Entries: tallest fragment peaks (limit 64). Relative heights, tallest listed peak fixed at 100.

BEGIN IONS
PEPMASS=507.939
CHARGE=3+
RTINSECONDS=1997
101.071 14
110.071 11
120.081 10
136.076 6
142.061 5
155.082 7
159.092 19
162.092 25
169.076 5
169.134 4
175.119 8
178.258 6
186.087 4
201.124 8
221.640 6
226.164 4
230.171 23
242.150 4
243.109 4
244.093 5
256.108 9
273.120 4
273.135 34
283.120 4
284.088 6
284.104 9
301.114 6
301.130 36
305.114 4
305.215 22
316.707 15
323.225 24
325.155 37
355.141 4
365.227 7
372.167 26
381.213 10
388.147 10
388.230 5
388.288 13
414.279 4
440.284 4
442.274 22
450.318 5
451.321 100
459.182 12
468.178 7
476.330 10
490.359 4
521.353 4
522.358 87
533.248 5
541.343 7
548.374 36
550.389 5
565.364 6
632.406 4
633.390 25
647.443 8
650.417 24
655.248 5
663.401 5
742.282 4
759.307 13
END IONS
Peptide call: NWASGQDLQAK[TMTpro] (0.99)
Elemental formula: C60[13C]7H105N17[15N]2O21
Theoretical neutral mass: 1520.7908 Da
Explained intensity: 53%
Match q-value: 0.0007
Organism: Mus musculus
Observed mass: 1520.795 Da
Assignments: 101.071 -> imm(Q) | 159.092 -> imm(W) | 186.087 -> int(GQ) | 226.164 -> y1^2+ | 242.150 -> int(LQ) | 244.093 -> int(QD) | 273.120 -> int(SGQ) | 273.135 -> a2 | 283.120 -> b2-H2O | 284.104 -> b2-NH3 | 301.114 -> int(GQD) | 301.130 -> b2 | 305.215 -> cleaved tag | 355.141 -> b3-NH3 | 372.167 -> b3 | 388.147 -> int(SGQD) | 451.321 -> y1 | 522.358 -> y2 | 632.406 -> y3-H2O | 633.390 -> y3-NH3 | 650.417 -> y3 | 742.282 -> b7-NH3 | 759.307 -> b7

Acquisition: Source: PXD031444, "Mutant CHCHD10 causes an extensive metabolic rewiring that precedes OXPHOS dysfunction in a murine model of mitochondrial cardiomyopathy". The sample was prepared from Mus musculus. Experimental condition: material: heart. The digestion used trypsin. The fragmentation method was HCD, and the measurements were made on Orbitrap Fusion Lumos.